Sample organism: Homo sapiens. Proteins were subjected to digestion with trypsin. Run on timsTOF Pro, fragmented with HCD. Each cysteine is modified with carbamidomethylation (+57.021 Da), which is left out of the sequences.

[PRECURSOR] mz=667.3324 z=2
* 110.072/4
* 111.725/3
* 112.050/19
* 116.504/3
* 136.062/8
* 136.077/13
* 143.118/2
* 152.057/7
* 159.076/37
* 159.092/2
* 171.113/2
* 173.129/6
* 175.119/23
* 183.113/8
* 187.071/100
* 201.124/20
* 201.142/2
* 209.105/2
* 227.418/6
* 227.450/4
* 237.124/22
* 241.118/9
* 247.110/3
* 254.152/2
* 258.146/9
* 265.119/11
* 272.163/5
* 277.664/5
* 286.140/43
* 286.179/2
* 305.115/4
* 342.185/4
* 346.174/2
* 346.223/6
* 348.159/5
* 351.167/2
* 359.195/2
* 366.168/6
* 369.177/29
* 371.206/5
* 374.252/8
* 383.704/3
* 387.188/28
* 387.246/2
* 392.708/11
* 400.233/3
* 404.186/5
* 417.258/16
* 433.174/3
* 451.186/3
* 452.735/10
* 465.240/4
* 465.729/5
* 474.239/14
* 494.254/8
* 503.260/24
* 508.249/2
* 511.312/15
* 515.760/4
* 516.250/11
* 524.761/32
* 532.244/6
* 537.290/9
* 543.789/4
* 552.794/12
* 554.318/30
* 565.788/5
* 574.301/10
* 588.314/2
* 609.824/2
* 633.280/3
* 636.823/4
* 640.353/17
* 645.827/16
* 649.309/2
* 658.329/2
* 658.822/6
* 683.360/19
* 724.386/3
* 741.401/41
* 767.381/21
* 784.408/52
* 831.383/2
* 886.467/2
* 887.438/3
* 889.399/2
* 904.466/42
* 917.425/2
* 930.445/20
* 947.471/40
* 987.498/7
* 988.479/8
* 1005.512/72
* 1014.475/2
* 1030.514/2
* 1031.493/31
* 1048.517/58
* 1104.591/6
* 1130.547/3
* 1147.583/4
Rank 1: DAVTYTEHAK[+43.0058]R, probability 90%
PTMs: carbamylation on K10 | Chemical formula: C56H88N18O20 | Theoretical neutral mass: 1332.6422 Da | Bonds covered: 10 of 10 | Taxon: Homo sapiens | Observed mass: 1332.650 Da
Assignments:
110.07 → imm. H
136.08 → imm. Y
143.12 → internal AV-CO
159.08 → a2
171.11 → internal AV
173.13 → internal VT-CO
175.12 → y1
183.11 → internal VT-H2O
187.07 → b2
201.12 → internal VT
209.11 → internal HA
237.12 → internal TY-CO
247.11 → internal TY-H2O
254.15 → internal AVT-H2O
258.15 → a3
265.12 → internal TY
272.16 → internal AVT
286.14 → b3
342.19 → y5(2+)
346.22 → y2
348.16 → internal TYT-H2O
359.20 → a4
366.17 → internal TYT
369.18 → b4-H2O
383.70 → y6-H2O(2+)
387.19 → b4
392.71 → y6(2+)
400.23 → y3-NH3
417.26 → y3
465.24 → y7-H2O(2+)
465.73 → y7-NH3(2+)
474.24 → y7(2+)
515.76 → y8-H2O(2+)
516.25 → y8-NH3(2+)
524.76 → y8(2+)
532.24 → b5-H2O
537.29 → y4-NH3
554.32 → y4
565.79 → y9-NH3(2+)
574.30 → y9(2+)
609.82 → y10(2+)
633.28 → b6-H2O
658.33 → precursor-H2O(2+)
658.82 → precursor-NH3(2+)
683.36 → y5
767.38 → y6-NH3
784.41 → y6
930.45 → y7-NH3
947.47 → y7
1030.51 → y8-H2O
1031.49 → y8-NH3
1048.52 → y8
1130.55 → y9-NH3
1147.58 → y9